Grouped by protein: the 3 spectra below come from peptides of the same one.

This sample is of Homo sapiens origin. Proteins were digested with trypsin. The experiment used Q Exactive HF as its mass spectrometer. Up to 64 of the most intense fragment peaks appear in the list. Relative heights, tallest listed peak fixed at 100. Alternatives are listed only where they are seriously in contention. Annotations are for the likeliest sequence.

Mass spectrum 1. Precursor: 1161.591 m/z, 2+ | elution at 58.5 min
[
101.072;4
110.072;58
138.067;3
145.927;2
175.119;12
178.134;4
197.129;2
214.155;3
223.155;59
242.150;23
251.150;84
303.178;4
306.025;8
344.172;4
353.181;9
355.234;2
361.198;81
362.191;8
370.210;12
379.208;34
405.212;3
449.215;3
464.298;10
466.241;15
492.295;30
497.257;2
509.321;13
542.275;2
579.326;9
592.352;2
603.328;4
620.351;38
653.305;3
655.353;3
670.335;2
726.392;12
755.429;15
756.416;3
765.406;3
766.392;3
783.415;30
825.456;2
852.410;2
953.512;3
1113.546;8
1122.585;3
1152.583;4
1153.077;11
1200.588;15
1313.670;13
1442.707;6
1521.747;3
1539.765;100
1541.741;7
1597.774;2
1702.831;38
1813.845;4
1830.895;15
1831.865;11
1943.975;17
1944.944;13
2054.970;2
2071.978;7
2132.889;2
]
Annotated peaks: y1 (175.119); y2 (303.178); y3 (466.241); y4 (579.326); y5 (726.392); y6 (825.456); y7 (953.512); y8 (1113.546); y9 (1200.588); y10 (1313.670); y11 (1442.707); y12 (1539.765); y13 (1702.831); y14 (1830.895); y15 (1943.975); b2 (251.150); b3 (379.208); b4 (492.295); b5 (620.351); b6 (783.415); b9 (1122.585); y3-17 (449.215); y12-18 (1521.747); y14-17 (1813.845); b3-18 (361.198); b5-17 (603.328); b6-18 (765.406); b6-17 (766.392); a2 (223.155); a4 (464.298); a5 (592.352); parent-18^2 (1152.583); parent-17^2 (1153.077); int LQ-28 (214.155); int LQ (242.150); int LQL (355.234); int QLQ (370.210); int LQY (405.212); immonium Q (101.072); immonium H (110.072)
Potential peptides:
1) HLQLQYPELSC[Carbamidomethyl]QVFLYQR (confidence 0.99)

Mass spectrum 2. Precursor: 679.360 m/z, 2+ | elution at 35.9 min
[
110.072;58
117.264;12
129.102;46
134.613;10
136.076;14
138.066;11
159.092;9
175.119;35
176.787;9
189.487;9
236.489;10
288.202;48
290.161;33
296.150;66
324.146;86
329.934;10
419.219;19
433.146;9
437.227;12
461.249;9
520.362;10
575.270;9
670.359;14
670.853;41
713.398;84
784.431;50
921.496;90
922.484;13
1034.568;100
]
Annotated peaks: y1 (175.119); y6 (713.398); y7 (784.431); y8 (921.496); y8^2 (461.249); y9 (1034.568); b2 (324.146); b3 (437.227); b3-18 (419.219); a2 (296.150); parent-18^2 (670.359); parent-17^2 (670.853); immonium H (110.072); immonium W (159.092)
Potential peptides:
1) HWLHAPAELQR (confidence 0.99)

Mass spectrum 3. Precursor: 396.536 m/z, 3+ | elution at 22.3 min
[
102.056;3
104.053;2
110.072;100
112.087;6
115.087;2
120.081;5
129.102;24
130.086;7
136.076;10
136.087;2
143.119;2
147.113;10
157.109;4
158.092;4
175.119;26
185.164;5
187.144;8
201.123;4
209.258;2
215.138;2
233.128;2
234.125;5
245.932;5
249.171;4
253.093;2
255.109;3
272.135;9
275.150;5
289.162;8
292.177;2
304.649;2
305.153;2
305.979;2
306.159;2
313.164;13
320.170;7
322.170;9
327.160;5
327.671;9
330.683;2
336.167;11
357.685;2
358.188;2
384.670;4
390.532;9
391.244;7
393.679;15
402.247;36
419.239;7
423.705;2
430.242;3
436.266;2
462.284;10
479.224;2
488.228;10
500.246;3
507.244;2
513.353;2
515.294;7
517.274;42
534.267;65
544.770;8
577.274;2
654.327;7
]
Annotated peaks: y1 (175.119); y2 (289.162); y3 (402.247); y4 (517.274); y5 (654.327); y5^2 (327.671); b2 (320.170); b3 (419.239); b4 (534.267); b5^2 (336.167); b6^2 (393.679); b8^2 (507.244); y1-18 (157.109); y1-17 (158.092); y2-17 (272.135); y4-17 (500.246); b5-18^2 (327.160); b6-18^2 (384.670); a2 (292.177); a3 (391.244); parent-18^3 (390.532); int DH (253.093); immonium H (110.072); immonium R-17 (112.087); immonium Y (136.076)
Potential peptides:
1) RYVDHDLNR (confidence 0.99)

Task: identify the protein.
N-acyl-aromatic-L-amino acid amidohydrolase (carboxylate-forming) (ACY3, Q96HD9).

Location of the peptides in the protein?
HWLHAPAELQR (33-43), RYVDHDLNR (63-71), HLQLQYPELSCQVFLYQR (142-159).

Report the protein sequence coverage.
Covered: 38 of 319 residues = 12%.